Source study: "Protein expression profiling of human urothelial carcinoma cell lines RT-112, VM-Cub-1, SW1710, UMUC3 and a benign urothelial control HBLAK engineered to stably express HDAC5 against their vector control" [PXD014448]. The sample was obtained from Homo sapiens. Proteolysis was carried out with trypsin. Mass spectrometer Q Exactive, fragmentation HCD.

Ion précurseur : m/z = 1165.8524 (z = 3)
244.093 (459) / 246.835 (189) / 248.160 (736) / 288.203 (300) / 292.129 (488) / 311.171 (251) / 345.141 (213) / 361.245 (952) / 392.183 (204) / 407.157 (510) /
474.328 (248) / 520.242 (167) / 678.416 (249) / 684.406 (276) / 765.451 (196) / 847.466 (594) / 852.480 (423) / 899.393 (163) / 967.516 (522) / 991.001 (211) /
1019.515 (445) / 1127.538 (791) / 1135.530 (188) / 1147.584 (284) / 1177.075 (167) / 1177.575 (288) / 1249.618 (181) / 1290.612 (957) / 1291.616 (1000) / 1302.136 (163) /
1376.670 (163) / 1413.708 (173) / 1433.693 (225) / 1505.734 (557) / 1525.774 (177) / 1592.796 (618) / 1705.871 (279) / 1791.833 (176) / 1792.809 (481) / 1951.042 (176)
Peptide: DIYQDYTQDSFSIQDGNSQYC(cam)DSSGFILTK
Match confidence: strong, 90%
Modifications: carbamidomethylation on C21 | Theoretical neutral mass: 3494.5096 Da | Precursor error: +7.4 ppm | Matched intensity: 53% | Source protein: NF-kappa-B-repressing factor (NKRF, O15226) | Residues: 95-124 | Observed mass: 3494.535 Da
Ions assigned:
y11 isotope	1291.62
y11	1290.61
y3	361.25
y10	1127.54
y2	248.16
y9	967.52
internal-YQD	407.16
internal-SGF	292.13
y8	852.48
y6	678.42
y4	474.33
internal-TQD	345.14
b3	392.18
y7	765.45
b4	520.24
b7	899.39